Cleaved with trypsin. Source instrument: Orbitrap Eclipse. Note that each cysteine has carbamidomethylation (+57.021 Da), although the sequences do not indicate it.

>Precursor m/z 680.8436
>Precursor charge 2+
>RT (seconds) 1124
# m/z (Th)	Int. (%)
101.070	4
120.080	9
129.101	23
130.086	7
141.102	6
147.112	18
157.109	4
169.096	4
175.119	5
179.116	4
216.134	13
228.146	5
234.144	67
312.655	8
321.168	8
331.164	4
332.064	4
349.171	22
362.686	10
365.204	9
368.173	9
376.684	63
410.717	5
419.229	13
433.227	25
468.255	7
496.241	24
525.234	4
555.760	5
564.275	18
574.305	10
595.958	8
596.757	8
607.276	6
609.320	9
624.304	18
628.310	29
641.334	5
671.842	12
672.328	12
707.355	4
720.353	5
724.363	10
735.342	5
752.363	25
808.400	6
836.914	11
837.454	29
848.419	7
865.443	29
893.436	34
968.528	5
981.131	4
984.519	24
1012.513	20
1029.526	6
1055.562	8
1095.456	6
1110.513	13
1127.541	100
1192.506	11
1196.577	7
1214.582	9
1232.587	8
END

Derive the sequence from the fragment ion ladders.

The precursor ion at m/z 680.8436 carries charge 2+, so its neutral mass is 1359.673 Da.

The y-ion series, read from the C-terminus, with a start of 19.018 (water plus a proton):
y1 147.112: +128.094 = K
y2 234.144: +87.032 = S
y3 349.171: +115.027 = D
y5 609.320: +260.149 = possibly F + L/I (order not shown)
What is left from the last y ion to MH+: 751.36 = a gap that this step does not resolve

b series, read from the N-terminus, starting from a proton (1.007):
b2 228.146: +227.139 = possibly A + R, or L/I + N, or Q + V (order not shown)
b3 365.204: +137.058 = H
b4 496.241: +131.037 = M
b5 624.304: +128.063 = Q
b6 752.363: +128.059 = Q
b7 865.443: +113.080 = L/I
b8 1012.513: +147.070 = F
b9 1127.541: +115.028 = D
b10 1214.582: +87.041 = S
Remaining mass between the last b ion and MH+ - H2O: 128.09 = K

From these steps alone: [227.139 Da]HMQQLFDSK. Read L as L or I.

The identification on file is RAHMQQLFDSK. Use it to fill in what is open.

The gap of 227.139 is RA, calculated 227.138.
Total: 1359.672 Da calculated, 1359.673 Da from the precursor.

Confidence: 0.99
Fragment annotation: 147.112: y1; 234.144: y2; 349.171: y3; 609.320: y5; 228.146: b2; 365.204: b3; 496.241: b4; 624.304: b5; 312.655: b5++; 752.363: b6; 376.684: b6++; 865.443: b7; 433.227: b7++; 1012.513: b8; 1127.541: b9; 564.275: b9++; 1214.582: b10; 129.101: y1-H2O; 130.086: y1-NH3; 216.134: y2-H2O; 331.164: y3-H2O; 720.353: y6-NH3; 607.276: b5-NH3; 735.342: b6-NH3; 368.173: b6-NH3++; 848.419: b7-NH3; 1110.513: b9-NH3; 555.760: b9-NH3++; 724.363: a6; 837.454: a7; 984.519: a8; 671.842: parent-H2O++; 672.328: parent-NH3++; 101.070: Q immonium; 120.080: F immonium